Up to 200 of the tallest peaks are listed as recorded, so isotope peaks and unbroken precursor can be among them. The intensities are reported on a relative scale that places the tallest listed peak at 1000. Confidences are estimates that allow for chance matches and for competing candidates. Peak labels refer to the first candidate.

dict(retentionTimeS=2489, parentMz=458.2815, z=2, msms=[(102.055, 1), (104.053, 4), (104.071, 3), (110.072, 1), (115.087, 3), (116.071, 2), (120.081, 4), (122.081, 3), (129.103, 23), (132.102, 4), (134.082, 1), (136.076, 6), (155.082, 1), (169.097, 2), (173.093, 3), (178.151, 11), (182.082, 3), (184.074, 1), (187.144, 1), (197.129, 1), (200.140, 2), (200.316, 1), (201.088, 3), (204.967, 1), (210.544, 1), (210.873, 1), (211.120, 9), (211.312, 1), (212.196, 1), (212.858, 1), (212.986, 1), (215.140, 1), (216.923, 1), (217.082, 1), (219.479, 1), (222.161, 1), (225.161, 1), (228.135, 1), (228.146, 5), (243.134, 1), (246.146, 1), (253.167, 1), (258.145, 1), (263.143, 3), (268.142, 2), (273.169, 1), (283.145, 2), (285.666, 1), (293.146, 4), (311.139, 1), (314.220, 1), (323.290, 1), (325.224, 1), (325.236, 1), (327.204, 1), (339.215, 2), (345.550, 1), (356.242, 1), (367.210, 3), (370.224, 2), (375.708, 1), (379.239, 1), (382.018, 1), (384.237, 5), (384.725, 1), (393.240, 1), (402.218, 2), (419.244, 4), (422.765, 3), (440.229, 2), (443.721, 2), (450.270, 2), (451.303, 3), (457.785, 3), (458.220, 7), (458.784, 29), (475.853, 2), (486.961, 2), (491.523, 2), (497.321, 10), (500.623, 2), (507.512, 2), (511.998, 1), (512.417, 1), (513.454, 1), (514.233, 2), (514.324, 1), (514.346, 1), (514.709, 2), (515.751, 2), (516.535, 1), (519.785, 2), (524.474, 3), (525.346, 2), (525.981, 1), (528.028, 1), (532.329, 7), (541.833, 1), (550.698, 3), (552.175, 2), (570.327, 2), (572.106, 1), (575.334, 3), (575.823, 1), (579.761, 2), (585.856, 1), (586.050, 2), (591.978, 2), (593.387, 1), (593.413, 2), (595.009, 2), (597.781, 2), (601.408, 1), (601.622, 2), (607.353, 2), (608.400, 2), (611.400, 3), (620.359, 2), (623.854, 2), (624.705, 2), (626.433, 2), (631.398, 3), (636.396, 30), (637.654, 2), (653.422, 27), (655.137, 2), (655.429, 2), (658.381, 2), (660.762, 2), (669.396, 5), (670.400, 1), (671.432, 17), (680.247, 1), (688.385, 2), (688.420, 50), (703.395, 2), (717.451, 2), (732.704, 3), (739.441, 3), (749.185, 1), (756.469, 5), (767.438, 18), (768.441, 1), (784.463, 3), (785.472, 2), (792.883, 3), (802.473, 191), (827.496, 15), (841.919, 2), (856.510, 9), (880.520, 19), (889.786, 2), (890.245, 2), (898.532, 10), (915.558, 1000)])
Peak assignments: y1 +L at 132.102; y2 +M at 263.143; y3 +R at 419.244; y4 +I at 532.329; y5 +V at 631.398; y6 +G at 688.420; y7^2 +R at 422.765; b2 +AR at 228.146; b4 +GV at 384.237; b5 +I at 497.321; b6 +R at 653.422; b7 +M at 784.463; y3-NH3 at 402.218; y7-NH3 at 827.496; b2-NH3 at 211.120; b3-NH3 at 268.142; b4-NH3 at 367.210; b6-NH3 at 636.396; b7-NH3 at 767.438; a4 at 356.242; a7 at 756.469; parent at 915.558; imm(M) at 104.053; b7-NH3 M+1 at 768.441; b7 M+1 at 785.472
Leading candidate: ARGVIRML (90%)
Modifications: none; Calculated mass: 914.5484 Da; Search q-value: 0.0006; Neutral mass: 914.548 Da; Order taken from the database: none

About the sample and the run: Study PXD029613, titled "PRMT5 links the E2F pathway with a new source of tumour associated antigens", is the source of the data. The sample was prepared from Homo sapiens. Sample details: strain: HCT116; material: colon cancer cells. The experiment did not involve protease digestion of the sample. The data come from Orbitrap Fusion Lumos.